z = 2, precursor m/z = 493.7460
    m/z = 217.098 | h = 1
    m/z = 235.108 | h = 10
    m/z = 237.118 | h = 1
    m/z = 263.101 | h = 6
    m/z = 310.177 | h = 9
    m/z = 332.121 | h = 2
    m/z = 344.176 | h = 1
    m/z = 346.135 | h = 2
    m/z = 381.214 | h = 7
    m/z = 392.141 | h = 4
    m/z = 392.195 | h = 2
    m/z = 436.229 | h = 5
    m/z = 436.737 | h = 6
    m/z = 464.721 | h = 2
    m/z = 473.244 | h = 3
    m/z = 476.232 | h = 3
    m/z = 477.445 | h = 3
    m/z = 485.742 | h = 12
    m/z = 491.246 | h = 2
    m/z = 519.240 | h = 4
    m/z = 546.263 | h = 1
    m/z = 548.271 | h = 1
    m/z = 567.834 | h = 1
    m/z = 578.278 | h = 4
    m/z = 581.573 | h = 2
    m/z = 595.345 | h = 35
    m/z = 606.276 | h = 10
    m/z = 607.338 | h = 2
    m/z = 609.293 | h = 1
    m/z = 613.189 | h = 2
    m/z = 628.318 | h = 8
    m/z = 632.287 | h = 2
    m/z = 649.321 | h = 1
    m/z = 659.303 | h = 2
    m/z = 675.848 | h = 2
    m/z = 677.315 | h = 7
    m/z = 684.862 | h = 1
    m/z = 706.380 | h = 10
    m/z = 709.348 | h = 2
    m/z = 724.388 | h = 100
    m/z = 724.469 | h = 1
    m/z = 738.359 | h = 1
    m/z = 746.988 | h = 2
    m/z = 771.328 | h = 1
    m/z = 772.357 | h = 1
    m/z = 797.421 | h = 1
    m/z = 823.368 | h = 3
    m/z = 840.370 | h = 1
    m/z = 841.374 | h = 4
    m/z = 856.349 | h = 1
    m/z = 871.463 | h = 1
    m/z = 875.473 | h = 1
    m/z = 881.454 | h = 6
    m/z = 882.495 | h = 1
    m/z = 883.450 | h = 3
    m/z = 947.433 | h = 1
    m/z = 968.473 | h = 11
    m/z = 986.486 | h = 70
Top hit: DFEK(+86.04)AYK 90%
Modified residues: hydroxyisobutyrylation on K4
Elemental formula: C46H67N9O15
Monoisotopic mass: 985.4757 Da
Share of listed intensity explained: 71%
Backbone bonds with an ion: 6 of 6
Taxon: Mus musculus
Precursor neutral mass: 985.477 Da
Annotated peaks:
* 724.39 = y5
* 986.49 = parent
* 595.35 = y4
* 606.28 = b4
* 235.11 = a2
* 706.38 = y5-H2O
* 310.18 = y2
* 677.32 = b5
* 381.21 = y3
* 263.10 = b2
* 436.23 = y6++
* 392.14 = b3
* 659.30 = b5-H2O
* 649.32 = a5
* 840.37 = b6
* 871.46 = y6

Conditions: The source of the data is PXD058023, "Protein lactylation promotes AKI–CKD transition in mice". The sample originates from Mus musculus. Experimental condition: material: kidney. Proteins were subjected to digestion with trypsin. Spectrometer: timsTOF Pro. Processing: isotope clusters collapsed and converted to charge 1; other peaks left as measured.